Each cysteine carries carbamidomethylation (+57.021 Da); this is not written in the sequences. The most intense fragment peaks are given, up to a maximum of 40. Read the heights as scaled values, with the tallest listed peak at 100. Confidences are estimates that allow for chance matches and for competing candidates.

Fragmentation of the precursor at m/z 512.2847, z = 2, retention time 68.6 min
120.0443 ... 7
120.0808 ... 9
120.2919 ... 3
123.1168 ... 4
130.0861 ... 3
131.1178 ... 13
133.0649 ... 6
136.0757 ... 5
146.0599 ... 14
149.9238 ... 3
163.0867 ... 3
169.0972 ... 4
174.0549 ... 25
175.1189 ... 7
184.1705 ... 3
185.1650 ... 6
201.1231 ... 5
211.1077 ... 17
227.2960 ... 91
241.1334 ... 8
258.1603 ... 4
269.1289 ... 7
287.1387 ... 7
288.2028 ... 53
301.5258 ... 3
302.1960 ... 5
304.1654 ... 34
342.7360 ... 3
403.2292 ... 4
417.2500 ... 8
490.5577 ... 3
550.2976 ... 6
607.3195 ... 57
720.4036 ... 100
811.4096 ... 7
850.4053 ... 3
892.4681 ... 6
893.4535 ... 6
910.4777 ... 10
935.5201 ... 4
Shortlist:
1. LW(kyn)LGFDLR: fairly confident, 90%
Modifications: oxidation to kynurenine on W2
Theoretical neutral mass: 1022.5549 Da
Backbone bonds with an ion: 7 of 7
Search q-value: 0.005
Residues the ladder does not order: none
Peak annotations: 720.40 is y6+, 607.32 is y5+, 288.20 is y2+, 304.17 is b2+, 910.48 is y7+, 120.08 is immonium F, 417.25 is b3+, 175.12 is y1+, 550.30 is y4+, 892.47 is y7-H2O+, 893.45 is y7-NH3+, 403.23 is y3+

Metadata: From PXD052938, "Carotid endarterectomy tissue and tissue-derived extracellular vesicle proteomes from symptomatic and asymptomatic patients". The specimen is from Homo sapiens. Protease: trypsin. Acquisition details: instrument Orbitrap Exploris 480, fragmentation HCD.